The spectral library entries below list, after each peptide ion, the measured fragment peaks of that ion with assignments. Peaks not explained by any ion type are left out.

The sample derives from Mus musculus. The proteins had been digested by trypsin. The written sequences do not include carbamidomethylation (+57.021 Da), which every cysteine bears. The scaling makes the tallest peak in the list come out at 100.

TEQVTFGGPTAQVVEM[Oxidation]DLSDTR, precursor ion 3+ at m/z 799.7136
101.071 55 imm. Q
102.055 13 imm. E
120.081 54 imm. F
175.121 34 y1
203.102 48 a2
231.097 38 b2
276.167 100 y2
299.171 13 int(AQV)
359.155 69 b3
391.194 17 y3
458.226 27 b4
478.225 36 y4
559.271 15 b5
591.311 37 y5
688.329 16 b6-H2O
789.370 21 y14²⁺
853.365 31 y7
918.409 38 y8-CH4SO
964.405 15 y8-H2O
982.416 67 y8
1017.485 48 y9-CH4SO
1081.481 78 y9
1116.551 23 y10-CH4SO
1180.552 32 y10
ID confidence: 99%